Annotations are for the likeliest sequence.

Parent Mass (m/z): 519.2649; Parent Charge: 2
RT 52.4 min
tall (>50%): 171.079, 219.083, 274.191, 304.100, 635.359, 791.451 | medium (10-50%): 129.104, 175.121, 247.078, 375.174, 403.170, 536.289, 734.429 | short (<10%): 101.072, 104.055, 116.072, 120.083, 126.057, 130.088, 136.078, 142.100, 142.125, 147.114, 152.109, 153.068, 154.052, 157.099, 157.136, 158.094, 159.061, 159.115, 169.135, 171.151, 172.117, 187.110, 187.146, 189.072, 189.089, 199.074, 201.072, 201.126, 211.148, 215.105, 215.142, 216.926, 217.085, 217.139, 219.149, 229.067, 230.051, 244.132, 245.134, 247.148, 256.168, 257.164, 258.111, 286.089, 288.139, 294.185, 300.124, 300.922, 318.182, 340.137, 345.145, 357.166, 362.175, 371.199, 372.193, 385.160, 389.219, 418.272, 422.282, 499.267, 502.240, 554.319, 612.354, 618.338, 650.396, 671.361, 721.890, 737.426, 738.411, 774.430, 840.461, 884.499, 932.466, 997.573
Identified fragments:
175.121 → y1
274.191 → y2
389.219 → y3
536.289 → y4
635.359 → y5
318.182 → y5++
734.429 → y6
791.451 → y7
247.078 → b2
304.100 → b3
403.170 → b4
502.240 → b5
158.094 → y1-NH3
257.164 → y2-NH3
372.193 → y3-NH3
618.338 → y5-NH3
774.430 → y7-NH3
229.067 → b2-H2O
286.089 → b3-H2O
385.160 → b4-H2O
219.083 → a2
375.174 → a4
129.104 → int GV-CO
157.099 → int GV
187.110 → int DV-CO
189.072 → int MG
215.105 → int DV
247.148 → int VF
256.168 → int GVV
288.139 → int MGV
362.175 → int VFD
104.055 → immonium M
120.083 → immonium F
Interpretation: DMGVVFDVR
Estimated probability: 0.99
Modified residues: none
Theoretical neutral mass: 1036.5012 Da
Matched intensity: 79%
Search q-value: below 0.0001
Neutral mass: 1036.515 Da

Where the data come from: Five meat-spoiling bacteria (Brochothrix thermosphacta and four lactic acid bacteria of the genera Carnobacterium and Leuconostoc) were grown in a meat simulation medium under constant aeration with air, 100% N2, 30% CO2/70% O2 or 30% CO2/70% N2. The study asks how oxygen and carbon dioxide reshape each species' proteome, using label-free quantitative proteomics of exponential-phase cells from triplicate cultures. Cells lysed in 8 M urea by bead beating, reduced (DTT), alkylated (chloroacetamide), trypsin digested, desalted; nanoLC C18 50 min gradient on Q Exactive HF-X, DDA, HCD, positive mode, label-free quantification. The sample: material: bacterial cells; medium: meat simulation medium; time: exponential growth phase. Digestion enzyme: trypsin. The measurements used Q Exactive HF-X as the mass spectrometer and HCD for fragmentation.